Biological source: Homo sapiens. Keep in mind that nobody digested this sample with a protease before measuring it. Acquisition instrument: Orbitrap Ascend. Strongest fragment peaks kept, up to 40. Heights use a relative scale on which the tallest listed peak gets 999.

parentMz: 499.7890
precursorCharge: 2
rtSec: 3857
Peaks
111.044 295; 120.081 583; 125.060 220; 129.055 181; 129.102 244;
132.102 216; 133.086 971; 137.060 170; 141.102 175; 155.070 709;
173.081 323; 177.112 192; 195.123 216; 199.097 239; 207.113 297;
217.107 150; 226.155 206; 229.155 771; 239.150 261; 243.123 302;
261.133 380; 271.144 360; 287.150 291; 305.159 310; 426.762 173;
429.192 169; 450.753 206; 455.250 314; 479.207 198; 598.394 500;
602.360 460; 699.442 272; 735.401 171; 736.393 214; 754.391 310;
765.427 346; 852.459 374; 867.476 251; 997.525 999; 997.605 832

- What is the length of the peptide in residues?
  It has 9 residues.

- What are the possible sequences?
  {"APMTPKQIL": 0.99}

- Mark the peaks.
  * 132.102 = y1
* 141.102 = a2
* 305.159 = b6-NH3++
* 598.394 = y5
* 699.442 = y6
* 754.391 = b7
* 867.476 = b8

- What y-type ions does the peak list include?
  y1, y5 and y6.

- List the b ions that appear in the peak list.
  b7 and b8.

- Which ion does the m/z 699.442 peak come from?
  m/z 699.442 is assigned as y6, that is, the last 6 residues (TPKQIL), charge 1+.

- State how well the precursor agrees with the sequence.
  Calc. m/z 499.7888, error +0.4 ppm.